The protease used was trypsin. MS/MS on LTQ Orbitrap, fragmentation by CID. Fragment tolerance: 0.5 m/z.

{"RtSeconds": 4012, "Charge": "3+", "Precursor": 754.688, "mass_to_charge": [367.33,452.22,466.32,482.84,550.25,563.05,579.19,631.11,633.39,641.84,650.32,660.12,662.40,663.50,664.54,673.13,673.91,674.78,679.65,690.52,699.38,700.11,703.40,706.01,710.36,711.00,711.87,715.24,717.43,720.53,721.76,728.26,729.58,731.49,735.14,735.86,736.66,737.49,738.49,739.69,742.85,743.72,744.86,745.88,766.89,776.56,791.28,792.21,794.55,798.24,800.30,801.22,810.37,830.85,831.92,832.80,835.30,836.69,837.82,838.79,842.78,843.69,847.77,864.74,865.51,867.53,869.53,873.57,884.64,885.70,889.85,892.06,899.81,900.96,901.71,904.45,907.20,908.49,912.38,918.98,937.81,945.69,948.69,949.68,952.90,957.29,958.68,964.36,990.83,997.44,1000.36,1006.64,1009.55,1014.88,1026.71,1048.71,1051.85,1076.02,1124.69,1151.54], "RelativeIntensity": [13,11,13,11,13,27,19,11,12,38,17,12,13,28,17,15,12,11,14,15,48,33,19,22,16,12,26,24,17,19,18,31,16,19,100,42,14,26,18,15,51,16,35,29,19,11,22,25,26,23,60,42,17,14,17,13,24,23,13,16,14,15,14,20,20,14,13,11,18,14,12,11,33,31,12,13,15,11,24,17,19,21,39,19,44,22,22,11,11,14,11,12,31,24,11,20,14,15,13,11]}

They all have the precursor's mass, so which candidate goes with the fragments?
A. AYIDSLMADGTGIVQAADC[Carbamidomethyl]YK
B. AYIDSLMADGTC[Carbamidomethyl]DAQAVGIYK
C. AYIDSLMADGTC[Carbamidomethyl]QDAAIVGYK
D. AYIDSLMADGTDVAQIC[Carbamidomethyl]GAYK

C (AYIDSLMADGTC[Carbamidomethyl]QDAAIVGYK). Matched b and y ion counts: 11 for A, 15 for B, 19 for C and 13 for D.

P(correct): 99%
Matched peaks: 367.33 [y3]; 466.32 [y4]; 550.25 [b5]; 563.05 [y10(2+)]; 641.84 [y12(2+)]; 650.32 [y6]; 699.38 [y13(2+)]; 735.14 [y14(2+)]; 800.30 [y15(2+)]; 948.69 [b18(2+)]; 964.36 [y9]; 1124.69 [y10]